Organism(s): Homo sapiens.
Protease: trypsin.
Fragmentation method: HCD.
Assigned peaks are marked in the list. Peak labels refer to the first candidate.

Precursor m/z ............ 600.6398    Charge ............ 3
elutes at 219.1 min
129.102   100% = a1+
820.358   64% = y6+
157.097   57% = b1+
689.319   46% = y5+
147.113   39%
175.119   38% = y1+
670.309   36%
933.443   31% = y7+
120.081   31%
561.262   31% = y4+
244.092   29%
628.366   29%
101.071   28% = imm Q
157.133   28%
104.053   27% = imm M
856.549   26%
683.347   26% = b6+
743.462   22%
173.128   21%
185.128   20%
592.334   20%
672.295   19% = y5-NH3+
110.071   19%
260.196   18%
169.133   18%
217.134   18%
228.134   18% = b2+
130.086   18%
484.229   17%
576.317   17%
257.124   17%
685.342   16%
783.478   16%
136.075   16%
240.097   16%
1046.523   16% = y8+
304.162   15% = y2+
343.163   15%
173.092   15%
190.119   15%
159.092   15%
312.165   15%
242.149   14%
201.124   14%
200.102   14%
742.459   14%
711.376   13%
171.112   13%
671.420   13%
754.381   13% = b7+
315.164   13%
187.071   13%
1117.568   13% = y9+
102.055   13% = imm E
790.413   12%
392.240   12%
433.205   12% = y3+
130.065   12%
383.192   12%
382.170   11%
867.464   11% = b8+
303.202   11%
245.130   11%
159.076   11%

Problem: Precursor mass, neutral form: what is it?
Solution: With 1.00728 as the proton mass, (m/z − 1.00728) × 3 = 1798.898 Da.

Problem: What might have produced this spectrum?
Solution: {"(carb)-LAQQQAALLMQQEER": "99%"}